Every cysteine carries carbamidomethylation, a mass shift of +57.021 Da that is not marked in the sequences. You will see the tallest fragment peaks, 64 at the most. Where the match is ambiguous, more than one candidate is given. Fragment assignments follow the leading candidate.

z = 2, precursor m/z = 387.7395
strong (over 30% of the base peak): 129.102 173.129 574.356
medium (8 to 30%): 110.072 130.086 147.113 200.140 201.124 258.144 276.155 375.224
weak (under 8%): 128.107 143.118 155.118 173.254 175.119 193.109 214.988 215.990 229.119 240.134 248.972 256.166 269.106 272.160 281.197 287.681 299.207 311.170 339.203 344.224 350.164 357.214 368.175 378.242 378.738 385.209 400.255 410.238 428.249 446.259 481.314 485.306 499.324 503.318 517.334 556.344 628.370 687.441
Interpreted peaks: 147.11 -> y1, 276.16 -> y2, 375.22 -> y3, 503.32 -> y4, 574.36 -> y5, 287.68 -> y5++, 687.44 -> y6, 344.22 -> y6++, 201.12 -> b2, 272.16 -> b3, 400.26 -> b4, 499.32 -> b5, 628.37 -> b6, 129.10 -> y1-H2O, 130.09 -> y1-NH3, 258.14 -> y2-H2O, 357.21 -> y3-H2O, 485.31 -> y4-H2O, 556.34 -> y5-H2O, 481.31 -> b5-H2O, 173.13 -> a2, 378.74 -> parent-H2O++, 200.14 -> internal AK, 229.12 -> internal VE, 299.21 -> internal AKV, 428.25 -> internal AKVE
Peptide candidates:
  SLAKVEK (very strong, 99%)
Modified residues: none; Formula: C34H63N9O11; Backbone bonds with an ion: 6 of 6; Species: Homo sapiens; Observed mass: 773.464 Da; Stretches of unproven order: none

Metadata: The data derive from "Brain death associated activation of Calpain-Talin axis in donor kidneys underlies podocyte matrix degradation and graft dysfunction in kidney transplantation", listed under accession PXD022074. The sample was taken from Homo sapiens. The sample: run type: fraction series; material: kidney cortex biopsy, pooled; fraction: gel slice 12. Proteins were subjected to digestion with trypsin. Instrument: Q Exactive HF.